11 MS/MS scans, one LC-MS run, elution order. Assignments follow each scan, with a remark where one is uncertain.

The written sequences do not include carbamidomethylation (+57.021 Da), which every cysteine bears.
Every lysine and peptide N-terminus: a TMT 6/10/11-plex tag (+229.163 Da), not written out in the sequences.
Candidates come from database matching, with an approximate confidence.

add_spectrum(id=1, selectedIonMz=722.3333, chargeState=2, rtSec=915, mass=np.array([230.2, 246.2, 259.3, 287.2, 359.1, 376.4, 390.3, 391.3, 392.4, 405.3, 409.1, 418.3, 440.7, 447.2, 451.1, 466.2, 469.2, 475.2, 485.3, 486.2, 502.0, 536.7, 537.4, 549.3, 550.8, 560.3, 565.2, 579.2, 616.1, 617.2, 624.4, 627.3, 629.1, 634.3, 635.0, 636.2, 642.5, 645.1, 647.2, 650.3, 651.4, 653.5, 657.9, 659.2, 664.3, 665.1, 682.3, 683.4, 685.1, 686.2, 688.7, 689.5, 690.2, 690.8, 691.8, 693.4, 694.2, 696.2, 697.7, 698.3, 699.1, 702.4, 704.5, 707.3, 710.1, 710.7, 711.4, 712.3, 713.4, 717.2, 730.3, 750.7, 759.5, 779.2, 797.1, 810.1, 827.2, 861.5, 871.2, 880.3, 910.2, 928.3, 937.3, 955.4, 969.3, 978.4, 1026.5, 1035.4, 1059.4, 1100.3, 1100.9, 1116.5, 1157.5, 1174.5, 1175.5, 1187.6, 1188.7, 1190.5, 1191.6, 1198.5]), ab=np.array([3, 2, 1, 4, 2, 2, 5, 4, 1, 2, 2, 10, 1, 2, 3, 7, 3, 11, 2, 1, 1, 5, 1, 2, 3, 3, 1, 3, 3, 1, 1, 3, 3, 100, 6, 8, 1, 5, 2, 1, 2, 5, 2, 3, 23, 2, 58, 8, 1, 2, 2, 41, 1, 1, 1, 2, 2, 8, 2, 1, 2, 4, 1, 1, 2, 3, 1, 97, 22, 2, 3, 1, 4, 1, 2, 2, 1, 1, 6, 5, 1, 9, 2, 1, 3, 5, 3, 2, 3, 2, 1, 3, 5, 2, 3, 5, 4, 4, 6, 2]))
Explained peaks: none made
Assignment: not identified
Precursor neutral mass: 1442.652 Da

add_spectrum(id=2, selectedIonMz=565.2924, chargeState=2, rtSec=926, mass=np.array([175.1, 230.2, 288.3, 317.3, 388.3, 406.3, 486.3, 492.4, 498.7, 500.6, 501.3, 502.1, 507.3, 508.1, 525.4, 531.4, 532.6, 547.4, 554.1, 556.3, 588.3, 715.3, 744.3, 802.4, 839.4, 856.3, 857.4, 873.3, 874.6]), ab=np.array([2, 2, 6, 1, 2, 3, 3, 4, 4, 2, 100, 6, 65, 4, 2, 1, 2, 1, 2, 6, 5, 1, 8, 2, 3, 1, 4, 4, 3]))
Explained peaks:
  175.1 y1
  288.3 y2
  388.3 b2
  501.3 b3
  531.4 y5-H3PO4
  556.3 prec-H2O^2+
  588.3 b4
  744.3 b6-H3PO4
  857.4 b7-H3PO4
Assignment: SALSSS[+79.9663]LR
Estimated confidence: about even, 60%
Other contenders: SALSS[+79.9663]SLR (less likely, 30%)
These differ only in where the modification sits.
Protein: IQ motif and SEC7 domain-containing protein 1 (IQSEC1, Q6DN90)
Taxon: Homo sapiens
Precursor neutral mass: 1128.570 Da

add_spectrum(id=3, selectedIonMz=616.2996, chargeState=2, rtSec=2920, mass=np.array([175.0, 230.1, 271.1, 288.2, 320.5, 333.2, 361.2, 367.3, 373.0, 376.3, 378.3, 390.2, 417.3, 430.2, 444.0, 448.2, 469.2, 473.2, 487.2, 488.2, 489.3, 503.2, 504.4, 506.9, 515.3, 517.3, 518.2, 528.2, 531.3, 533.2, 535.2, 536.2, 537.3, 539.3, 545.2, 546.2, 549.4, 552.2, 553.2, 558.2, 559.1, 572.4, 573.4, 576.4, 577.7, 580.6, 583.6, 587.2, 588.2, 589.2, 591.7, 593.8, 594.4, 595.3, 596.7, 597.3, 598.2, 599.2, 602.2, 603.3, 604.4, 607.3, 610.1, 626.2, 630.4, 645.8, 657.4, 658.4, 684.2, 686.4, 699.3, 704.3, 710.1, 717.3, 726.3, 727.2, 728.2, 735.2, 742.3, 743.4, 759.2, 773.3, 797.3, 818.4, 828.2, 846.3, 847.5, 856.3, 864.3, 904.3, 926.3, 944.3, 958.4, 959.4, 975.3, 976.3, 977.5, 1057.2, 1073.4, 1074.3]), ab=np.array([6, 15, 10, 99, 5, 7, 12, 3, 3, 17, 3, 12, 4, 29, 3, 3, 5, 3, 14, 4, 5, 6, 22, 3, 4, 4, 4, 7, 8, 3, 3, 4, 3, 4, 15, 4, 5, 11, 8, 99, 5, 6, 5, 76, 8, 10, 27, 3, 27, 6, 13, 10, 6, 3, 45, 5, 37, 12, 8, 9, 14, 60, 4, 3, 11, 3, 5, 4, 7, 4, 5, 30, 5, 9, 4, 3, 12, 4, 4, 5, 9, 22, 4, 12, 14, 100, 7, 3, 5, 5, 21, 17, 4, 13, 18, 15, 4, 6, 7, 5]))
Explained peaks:
  175.0 y1
  271.1 y2-NH3
  288.2 y2
  333.2 a1
  361.2 b1
  417.3 y3
  430.2 b2-H3PO4
  487.2 y4-NH3
  488.2 y4-NH3 isotope
  504.4 y4
  528.2 b2
  531.3 b3-H3PO4
  603.3 y5
  607.3 prec-H2O^2+
  630.4 b4-H3PO4
  686.4 y6-H2O
  704.3 y6
  717.3 b5-H3PO4
  728.2 b4
  773.3 y7-H3PO4
  797.3 b5-H2O
  846.3 b6-H3PO4
  847.5 b6-H3PO4 isotope
  926.3 b6-H2O
  944.3 b6
  959.4 b7-H3PO4
Assignment: MS[+79.9663]TVSELR
Estimated confidence: highly likely, 95%
Other contenders: none in contention
Monoisotopic mass: 1230.5882 Da
Error: -2.9 ppm
Intensity explained: 42%
Bonds covered: 7 of 7
Protein: Kinesin-like protein KIF2C (KIF2C, Q99661)
Taxon: Homo sapiens
Precursor neutral mass: 1230.585 Da

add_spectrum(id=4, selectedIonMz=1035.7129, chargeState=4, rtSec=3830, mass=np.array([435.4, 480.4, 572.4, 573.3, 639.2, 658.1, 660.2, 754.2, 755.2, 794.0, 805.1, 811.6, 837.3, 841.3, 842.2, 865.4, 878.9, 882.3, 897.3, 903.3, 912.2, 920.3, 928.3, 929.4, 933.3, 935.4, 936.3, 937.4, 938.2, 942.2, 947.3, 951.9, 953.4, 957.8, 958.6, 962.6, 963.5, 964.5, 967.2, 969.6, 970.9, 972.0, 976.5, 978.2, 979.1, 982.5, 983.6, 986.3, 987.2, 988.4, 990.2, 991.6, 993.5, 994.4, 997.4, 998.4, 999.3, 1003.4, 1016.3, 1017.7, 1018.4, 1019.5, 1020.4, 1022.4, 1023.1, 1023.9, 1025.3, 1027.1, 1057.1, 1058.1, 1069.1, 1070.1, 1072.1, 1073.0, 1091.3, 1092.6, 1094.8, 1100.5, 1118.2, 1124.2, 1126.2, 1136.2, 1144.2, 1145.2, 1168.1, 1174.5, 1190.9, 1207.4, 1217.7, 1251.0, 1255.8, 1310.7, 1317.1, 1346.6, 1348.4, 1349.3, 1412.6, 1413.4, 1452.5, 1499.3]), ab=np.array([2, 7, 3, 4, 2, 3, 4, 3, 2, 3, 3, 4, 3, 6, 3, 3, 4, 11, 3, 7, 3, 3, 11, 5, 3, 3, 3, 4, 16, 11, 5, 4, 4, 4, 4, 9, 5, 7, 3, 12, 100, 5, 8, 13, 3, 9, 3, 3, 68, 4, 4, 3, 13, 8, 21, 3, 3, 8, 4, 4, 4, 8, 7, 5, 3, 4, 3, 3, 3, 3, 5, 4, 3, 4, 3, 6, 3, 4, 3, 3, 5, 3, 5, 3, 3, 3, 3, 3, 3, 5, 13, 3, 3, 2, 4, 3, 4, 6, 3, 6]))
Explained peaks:
  639.2 y5
  841.3 y7
  842.2 y7 isotope
  928.3 y8
  929.4 y8 isotope
  969.6 b14^2+
  993.5 y17-H2O^2+
Assignment: AAAKS[+79.9663]PDLSNQNSDQANEEWETASESSDFTSER
Estimated confidence: about even, 40%
Other contenders: AAAKSPDLSNQNS[+79.9663]DQANEEWETASESSDFTSER (less likely, 15%); AAAKSPDLS[+79.9663]NQNSDQANEEWETASESSDFTSER (less likely, 10%); AAAKSPDLSNQNSDQANEEWETAS[+79.9663]ESSDFTSER (less likely, 10%)
These differ only in where the modification sits.
Precursor neutral mass: 4138.822 Da

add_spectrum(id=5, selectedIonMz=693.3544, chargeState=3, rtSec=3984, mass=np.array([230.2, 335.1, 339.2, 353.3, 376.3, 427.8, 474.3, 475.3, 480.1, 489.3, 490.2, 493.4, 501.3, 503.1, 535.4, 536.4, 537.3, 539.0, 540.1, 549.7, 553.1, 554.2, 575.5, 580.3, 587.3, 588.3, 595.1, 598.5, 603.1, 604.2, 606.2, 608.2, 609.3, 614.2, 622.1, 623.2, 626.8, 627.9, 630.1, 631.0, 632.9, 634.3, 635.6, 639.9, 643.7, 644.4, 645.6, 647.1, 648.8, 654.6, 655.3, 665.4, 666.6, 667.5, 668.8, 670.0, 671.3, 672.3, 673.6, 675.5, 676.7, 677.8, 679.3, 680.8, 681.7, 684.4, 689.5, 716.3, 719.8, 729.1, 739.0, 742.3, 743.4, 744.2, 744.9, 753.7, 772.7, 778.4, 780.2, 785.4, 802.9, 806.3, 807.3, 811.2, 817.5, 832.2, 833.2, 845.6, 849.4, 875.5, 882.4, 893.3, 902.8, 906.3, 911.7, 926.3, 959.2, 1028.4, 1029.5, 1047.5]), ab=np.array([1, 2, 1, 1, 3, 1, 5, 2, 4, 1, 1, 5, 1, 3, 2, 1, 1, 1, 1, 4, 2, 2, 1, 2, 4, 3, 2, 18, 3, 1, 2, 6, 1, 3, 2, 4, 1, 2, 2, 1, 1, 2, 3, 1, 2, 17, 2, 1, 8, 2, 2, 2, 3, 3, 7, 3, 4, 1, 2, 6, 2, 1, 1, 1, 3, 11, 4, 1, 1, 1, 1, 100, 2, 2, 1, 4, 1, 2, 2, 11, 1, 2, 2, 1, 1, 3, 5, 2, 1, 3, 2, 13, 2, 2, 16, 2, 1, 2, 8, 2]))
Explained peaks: none made
Assignment: none found
Precursor neutral mass: 2077.041 Da

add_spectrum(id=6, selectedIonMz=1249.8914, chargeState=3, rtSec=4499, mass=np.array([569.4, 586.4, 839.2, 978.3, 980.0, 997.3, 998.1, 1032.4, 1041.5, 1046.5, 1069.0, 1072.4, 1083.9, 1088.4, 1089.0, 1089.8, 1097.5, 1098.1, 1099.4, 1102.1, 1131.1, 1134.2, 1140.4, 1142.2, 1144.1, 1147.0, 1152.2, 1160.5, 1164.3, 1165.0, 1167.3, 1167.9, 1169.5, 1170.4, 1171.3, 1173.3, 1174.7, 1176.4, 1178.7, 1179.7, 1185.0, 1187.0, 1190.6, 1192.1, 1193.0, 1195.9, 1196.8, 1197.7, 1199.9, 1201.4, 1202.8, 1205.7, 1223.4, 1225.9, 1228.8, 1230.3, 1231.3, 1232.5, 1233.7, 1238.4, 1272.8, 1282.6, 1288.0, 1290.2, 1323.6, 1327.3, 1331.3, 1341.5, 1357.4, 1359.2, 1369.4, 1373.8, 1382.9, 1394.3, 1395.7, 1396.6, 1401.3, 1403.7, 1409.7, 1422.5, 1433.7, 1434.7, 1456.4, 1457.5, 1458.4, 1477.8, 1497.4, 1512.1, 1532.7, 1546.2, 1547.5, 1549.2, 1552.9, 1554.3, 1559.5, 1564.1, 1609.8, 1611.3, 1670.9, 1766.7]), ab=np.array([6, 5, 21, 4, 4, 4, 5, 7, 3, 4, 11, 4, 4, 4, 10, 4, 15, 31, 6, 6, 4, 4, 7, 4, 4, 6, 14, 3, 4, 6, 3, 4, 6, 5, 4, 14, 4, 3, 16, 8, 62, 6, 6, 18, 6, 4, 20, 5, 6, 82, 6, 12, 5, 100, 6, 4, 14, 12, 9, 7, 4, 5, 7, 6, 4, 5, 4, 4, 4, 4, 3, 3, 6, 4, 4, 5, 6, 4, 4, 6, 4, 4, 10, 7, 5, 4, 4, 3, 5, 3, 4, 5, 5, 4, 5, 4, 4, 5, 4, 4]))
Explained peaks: none made
Assignment: none found
Precursor neutral mass: 3746.652 Da

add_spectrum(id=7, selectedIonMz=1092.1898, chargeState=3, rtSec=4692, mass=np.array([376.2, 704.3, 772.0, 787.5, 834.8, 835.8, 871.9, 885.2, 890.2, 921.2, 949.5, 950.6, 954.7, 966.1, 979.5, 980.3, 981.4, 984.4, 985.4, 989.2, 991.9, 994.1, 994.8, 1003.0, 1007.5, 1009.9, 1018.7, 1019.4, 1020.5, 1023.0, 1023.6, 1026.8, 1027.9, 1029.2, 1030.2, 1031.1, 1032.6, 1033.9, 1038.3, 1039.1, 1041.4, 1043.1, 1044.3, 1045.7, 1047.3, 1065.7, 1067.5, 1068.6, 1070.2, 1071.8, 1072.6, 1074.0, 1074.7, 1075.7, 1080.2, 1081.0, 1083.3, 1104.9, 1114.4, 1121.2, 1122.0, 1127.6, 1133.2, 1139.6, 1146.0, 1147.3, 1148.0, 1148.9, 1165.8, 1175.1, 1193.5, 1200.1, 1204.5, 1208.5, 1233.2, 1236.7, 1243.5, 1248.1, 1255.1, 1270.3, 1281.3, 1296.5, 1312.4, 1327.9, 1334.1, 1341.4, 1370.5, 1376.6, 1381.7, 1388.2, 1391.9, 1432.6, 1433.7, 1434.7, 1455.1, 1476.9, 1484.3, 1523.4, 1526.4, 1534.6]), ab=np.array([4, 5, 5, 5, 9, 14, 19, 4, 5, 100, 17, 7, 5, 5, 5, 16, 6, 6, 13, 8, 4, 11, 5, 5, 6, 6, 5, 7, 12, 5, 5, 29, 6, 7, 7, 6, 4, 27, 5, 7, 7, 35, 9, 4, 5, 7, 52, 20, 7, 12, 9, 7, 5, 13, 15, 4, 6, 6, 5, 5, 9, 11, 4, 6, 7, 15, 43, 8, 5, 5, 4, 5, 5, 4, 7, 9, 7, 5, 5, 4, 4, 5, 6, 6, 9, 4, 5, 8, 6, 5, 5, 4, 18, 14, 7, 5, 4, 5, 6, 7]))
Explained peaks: none made
Assignment: unknown
Precursor neutral mass: 3273.548 Da

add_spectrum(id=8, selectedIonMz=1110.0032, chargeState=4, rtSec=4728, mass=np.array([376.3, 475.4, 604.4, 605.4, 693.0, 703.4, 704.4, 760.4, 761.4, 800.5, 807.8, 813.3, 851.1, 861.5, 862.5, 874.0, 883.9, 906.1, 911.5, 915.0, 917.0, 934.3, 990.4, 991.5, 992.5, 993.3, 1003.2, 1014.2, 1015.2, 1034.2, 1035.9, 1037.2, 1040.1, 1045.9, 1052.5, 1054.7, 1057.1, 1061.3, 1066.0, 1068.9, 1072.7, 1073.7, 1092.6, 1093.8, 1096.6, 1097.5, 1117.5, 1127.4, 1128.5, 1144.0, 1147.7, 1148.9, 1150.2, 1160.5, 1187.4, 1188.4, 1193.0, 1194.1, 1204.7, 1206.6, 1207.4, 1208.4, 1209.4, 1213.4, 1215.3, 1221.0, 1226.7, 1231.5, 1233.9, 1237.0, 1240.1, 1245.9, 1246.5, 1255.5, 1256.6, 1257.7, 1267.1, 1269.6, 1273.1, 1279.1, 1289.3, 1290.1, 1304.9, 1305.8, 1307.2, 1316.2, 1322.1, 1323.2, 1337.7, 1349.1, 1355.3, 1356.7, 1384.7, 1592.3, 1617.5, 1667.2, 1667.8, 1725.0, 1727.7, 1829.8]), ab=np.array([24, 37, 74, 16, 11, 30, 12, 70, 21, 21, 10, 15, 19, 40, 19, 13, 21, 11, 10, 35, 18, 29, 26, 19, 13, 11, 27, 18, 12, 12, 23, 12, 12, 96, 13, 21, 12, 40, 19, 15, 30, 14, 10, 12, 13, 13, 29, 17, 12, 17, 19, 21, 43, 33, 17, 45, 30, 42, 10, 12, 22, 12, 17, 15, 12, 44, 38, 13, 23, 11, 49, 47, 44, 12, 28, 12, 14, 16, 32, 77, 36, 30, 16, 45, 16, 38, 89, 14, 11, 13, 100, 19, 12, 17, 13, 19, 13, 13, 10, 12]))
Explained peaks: none made
Assignment: none found
Precursor neutral mass: 4435.984 Da

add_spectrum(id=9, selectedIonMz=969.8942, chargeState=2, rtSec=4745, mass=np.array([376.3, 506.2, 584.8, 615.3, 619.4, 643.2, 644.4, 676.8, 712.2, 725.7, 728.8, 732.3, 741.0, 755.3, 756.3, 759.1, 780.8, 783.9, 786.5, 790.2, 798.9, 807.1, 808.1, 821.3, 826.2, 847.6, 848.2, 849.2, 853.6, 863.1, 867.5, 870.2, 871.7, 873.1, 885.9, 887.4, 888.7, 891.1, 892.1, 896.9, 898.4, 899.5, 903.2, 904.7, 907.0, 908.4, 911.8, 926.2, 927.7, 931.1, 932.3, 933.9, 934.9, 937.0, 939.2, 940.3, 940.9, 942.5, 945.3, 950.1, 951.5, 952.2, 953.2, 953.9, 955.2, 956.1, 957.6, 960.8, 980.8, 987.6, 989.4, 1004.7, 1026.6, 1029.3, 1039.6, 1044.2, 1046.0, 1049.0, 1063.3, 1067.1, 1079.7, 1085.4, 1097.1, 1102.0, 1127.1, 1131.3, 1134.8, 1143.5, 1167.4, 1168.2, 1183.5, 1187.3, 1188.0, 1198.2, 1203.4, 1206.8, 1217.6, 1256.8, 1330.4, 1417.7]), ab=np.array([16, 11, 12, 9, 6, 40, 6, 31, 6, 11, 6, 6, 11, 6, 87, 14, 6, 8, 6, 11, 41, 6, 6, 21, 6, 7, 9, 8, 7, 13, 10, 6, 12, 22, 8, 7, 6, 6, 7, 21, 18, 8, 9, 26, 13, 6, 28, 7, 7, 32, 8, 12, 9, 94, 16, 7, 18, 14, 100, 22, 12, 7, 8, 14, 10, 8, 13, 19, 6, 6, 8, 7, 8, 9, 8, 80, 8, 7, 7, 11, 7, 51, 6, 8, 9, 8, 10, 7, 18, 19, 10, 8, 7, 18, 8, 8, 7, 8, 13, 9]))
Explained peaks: none made
Assignment: no reliable match
Precursor neutral mass: 1937.774 Da

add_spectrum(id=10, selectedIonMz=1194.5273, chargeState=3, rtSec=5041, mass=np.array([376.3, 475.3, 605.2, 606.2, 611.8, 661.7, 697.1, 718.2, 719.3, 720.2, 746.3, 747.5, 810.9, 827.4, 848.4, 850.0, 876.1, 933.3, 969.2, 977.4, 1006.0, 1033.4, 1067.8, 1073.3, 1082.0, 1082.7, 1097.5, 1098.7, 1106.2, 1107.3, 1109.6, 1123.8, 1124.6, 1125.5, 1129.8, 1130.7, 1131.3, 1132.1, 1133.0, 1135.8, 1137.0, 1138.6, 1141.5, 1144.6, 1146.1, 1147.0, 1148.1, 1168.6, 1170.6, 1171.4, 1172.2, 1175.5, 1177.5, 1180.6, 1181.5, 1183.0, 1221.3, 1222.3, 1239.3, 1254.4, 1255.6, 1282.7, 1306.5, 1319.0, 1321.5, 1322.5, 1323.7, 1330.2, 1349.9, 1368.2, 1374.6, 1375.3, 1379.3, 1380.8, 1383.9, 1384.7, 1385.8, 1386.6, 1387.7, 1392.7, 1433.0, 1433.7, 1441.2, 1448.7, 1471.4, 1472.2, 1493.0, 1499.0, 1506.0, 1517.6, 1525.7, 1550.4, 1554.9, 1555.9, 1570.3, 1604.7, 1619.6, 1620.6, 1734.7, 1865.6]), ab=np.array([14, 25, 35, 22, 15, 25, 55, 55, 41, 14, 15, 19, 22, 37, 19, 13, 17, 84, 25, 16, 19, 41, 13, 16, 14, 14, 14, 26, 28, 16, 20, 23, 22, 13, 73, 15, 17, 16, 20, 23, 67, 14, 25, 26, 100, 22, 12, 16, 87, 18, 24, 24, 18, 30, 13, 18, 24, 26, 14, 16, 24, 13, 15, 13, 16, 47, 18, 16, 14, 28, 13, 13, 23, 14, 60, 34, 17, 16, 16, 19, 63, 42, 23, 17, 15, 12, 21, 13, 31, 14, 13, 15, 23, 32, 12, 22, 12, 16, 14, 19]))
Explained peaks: none made
Assignment: unidentified
Precursor neutral mass: 3580.560 Da

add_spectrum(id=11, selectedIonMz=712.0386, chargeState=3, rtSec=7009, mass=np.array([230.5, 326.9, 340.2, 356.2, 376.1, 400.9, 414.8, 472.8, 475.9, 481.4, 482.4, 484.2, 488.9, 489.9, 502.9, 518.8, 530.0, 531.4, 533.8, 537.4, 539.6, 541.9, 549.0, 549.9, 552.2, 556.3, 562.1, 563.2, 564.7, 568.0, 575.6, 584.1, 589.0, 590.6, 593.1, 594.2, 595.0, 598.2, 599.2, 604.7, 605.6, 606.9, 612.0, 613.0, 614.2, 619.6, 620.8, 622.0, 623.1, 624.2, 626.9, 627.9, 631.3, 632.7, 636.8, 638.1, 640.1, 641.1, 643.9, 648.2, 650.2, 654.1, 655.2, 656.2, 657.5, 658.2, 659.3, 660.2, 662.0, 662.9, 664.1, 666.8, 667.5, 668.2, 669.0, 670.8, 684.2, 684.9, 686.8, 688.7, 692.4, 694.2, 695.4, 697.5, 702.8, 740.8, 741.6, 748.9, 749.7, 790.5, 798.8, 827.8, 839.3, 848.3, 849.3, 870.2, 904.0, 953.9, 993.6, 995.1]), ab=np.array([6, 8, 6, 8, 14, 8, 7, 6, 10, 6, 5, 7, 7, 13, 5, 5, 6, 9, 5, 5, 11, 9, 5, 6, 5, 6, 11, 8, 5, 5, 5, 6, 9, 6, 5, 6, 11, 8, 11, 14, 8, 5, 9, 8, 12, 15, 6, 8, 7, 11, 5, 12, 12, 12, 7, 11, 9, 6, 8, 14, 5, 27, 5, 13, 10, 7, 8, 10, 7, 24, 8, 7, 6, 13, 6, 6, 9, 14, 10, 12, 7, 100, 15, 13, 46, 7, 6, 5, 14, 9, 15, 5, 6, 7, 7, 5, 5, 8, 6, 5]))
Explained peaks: none made
Assignment: no peptide assigned
Precursor neutral mass: 2133.094 Da

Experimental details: The sample derives from Homo sapiens. The study examines how short (3 h) amino acid withdrawal remodels the phosphoproteome of cytosolic and nuclear fractions of HEK293T cells. Fractionated samples from fed and starved cells were combined by TMT labelling, enriched for phosphopeptides and split into high-pH fractions. Conditions of this sample: strain: HEK293T; material: cells; extract: phosphopeptide enrichment (Fe-NTA); fraction: 4. Protease: trypsin. MS/MS on Orbitrap Fusion Lumos, fragmentation by CID. Fragment m/z values are accurate only to about 0.5.